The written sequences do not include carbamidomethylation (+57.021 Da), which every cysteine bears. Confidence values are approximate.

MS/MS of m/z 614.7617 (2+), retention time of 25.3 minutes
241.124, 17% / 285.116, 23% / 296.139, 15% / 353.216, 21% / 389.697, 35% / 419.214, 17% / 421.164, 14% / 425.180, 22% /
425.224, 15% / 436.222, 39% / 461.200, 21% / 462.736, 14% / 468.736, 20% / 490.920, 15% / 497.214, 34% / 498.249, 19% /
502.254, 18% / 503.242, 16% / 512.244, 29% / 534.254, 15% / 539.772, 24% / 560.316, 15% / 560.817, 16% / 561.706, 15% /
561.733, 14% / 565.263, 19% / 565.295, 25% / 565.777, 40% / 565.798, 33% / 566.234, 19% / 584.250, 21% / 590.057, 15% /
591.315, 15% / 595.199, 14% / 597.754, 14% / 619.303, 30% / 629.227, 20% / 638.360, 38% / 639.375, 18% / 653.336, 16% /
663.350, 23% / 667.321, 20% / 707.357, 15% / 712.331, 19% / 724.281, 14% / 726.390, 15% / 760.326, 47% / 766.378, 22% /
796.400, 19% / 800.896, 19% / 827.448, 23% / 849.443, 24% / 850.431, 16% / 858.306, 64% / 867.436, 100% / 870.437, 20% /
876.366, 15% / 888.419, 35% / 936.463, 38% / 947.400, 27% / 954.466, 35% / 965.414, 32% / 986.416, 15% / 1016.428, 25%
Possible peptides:
1. ELKPMAS[Phospho]GASSA, 99%
Chemical formula: C47H82N13O21PS | Calculated monoisotopic mass: 1227.5207 Da | Precursor mass error: -9.6 ppm | Intensity explained: 33% | Protein's organism: Homo sapiens | Neutral mass: 1227.509 Da | Order not fixed by the main ion series: E1-L2, P4-A9, S10-A12
Ion assignments: b9-H3PO4 (867.436); y9 (858.306); y9-H3PO4 (760.326); precursor-H3PO4++ (565.777); b10-H3PO4 (954.466); y10-H3PO4 (888.419); b9 (965.414); b9-H2O (947.400); y6-H3PO4 (461.200); b3-H2O (353.216); b8-H3PO4 (796.400); b6-NH3 (653.336); b8-H2O (876.366); y10 (986.416); b11-NH3++ (561.733)

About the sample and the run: Sample origin: Homo sapiens. Digestion protease: trypsin. Which instrument? autoflex.